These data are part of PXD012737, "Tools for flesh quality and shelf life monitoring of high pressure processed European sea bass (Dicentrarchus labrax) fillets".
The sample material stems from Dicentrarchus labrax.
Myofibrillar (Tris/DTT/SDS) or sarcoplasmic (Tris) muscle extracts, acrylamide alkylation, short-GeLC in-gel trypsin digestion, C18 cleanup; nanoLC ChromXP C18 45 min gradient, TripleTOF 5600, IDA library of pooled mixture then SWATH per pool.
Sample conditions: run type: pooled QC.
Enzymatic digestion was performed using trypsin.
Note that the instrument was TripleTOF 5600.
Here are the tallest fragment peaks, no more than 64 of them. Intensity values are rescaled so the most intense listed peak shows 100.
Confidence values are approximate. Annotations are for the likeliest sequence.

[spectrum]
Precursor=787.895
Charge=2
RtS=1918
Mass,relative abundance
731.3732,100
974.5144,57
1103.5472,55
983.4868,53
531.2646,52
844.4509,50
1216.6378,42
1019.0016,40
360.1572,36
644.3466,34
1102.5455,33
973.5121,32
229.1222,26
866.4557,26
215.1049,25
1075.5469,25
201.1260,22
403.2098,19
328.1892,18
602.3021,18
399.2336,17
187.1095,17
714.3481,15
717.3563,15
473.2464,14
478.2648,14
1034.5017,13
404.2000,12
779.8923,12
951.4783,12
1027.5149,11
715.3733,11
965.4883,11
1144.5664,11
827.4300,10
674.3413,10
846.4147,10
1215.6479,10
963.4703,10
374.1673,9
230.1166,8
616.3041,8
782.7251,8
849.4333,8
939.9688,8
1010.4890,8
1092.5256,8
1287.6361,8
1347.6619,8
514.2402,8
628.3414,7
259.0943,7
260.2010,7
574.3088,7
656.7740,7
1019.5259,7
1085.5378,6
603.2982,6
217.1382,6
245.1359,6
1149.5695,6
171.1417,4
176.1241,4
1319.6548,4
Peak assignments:
403.2098 y_3
531.2646 y_4
644.3466 y_5
731.3732 y_6
844.4509 y_7
973.5121 y_8
1102.5455 y_9
1215.6479 y_10
229.1222 b_2
360.1572 b_3
473.2464 b_4
514.2402 y_4-NH3
714.3481 y_6-NH3
827.4300 y_7-NH3
1085.5378 y_9-NH3
201.1260 a_2
Sequence: DIMLEELSLQNNR
How sure: confident
Modifications: none
Elemental formula: C65H111N19O24S
Intensity explained: 40%
Backbone bonds with an ion: 9 of 12
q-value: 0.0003
From protein: Synaptopodin 2-like protein (myoz1a, A0A8C4EC90)
Position in protein: 148-160
Protein's organism: Dicentrarchus labrax
Measured neutral mass: 1573.775 Da
Residues whose order the peaks leave open: D1-I2, N11-R13